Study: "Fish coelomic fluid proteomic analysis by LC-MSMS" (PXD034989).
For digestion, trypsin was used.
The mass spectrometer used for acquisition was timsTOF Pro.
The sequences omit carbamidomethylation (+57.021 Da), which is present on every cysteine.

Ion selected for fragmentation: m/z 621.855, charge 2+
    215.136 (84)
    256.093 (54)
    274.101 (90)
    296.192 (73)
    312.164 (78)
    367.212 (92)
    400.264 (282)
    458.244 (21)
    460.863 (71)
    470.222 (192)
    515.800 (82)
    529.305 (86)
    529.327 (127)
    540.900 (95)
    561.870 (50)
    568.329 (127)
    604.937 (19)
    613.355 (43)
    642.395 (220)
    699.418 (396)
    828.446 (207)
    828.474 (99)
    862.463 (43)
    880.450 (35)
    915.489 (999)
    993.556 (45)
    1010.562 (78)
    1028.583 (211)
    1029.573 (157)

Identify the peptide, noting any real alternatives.
1. TLISEGLEKPR	99%

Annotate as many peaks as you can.
400.26 y3+, 529.31 y4+, 642.40 y5+, 699.42 y6+, 828.45 y7+, 915.49 y8+, 458.24 y8++, 1028.58 y9+, 215.14 b2+, 1010.56 y9-H2O+, 256.09 int(SEG-H2O), 274.10 int(SEG)

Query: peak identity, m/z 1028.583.
The peak at m/z 1028.583 is assigned to y9+, which represents the last 9 residues (ISEGLEKPR), charge 1+.